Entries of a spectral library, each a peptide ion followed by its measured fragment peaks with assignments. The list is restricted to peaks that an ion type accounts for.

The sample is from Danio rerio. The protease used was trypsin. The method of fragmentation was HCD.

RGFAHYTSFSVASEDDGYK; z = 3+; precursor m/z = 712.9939
159.113 = 10 = internal SV-CO
187.108 = 5 = internal SV
189.088 = 7 = internal TS
207.113 = 10 = internal SF-CO
235.108 = 7 = internal SF
265.119 = 6 = internal YT
285.151 = 98 = b5++
310.176 = 10 = y2
366.683 = 47 = b6++
367.201 = 40 = y3
404.242 = 13 = a4
408.202 = 40 = b7-H2O++
417.207 = 62 = b7++
432.236 = 52 = b4
451.718 = 69 = b8-H2O++
460.723 = 38 = b8++
482.225 = 28 = y4
525.253 = 25 = b9-H2O++
534.256 = 10 = b9++
552.270 = 5 = b5-NH3
568.768 = 92 = b10-H2O++
577.774 = 34 = b10++
597.253 = 19 = y5
618.302 = 8 = b11-H2O++
618.804 = 10 = b11-H2O++ iso1
662.828 = 6 = b12++
704.363 = 12 = a6
726.295 = 16 = y6
732.360 = 22 = b6
813.328 = 64 = y7
833.406 = 11 = b7
866.350 = 9 = y8-H2O
884.365 = 100 = y8
892.444 = 6 = a8
902.429 = 8 = b8-H2O
920.439 = 12 = b8
983.433 = 32 = y9
1070.466 = 54 = y10
1136.532 = 13 = b10-H2O
1154.546 = 8 = b10
1217.535 = 17 = y11
1304.569 = 21 = y12
1405.615 = 13 = y13
How sure: very strong

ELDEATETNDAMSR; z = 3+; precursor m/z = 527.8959
155.082 = 6 = internal AT-H2O
158.093 = 8 = y1-NH3
173.092 = 11 = internal AT
175.119 = 32 = y1
183.077 = 6 = internal EA-H2O
201.087 = 6 = internal EA
203.103 = 11 = internal TE-CO
213.087 = 12 = internal TE-H2O
215.140 = 50 = a2
216.099 = 9 = internal TN
217.082 = 19 = internal DE-CO
225.124 = 33 = b2-H2O
229.119 = 6 = internal LD
230.078 = 9 = internal ND
231.098 = 15 = internal TE
243.135 = 7 = b2
245.078 = 69 = internal DE
245.125 = 17 = y2-NH3
262.152 = 45 = y2
298.104 = 5 = internal DEA-H2O
301.115 = 6 = internal NDA
316.115 = 28 = internal DEA
331.125 = 8 = internal TND
340.151 = 32 = b3-H2O
358.162 = 12 = b3
376.165 = 8 = y3-NH3
393.192 = 80 = y3
417.162 = 6 = internal DEAT
464.230 = 100 = y4
469.194 = 14 = b4-H2O
487.205 = 8 = b4
503.718 = 6 = y9-H2O++
540.232 = 8 = b5-H2O
558.243 = 6 = b5
579.257 = 85 = y5
641.280 = 14 = b6-H2O
676.273 = 21 = y6-NH3
693.300 = 69 = y6
777.322 = 23 = y7-NH3
794.348 = 45 = y7
905.381 = 16 = y8-H2O
906.369 = 16 = y8-NH3
923.389 = 17 = y8
1006.429 = 5 = y9-H2O
1024.445 = 7 = y9
How sure: very strong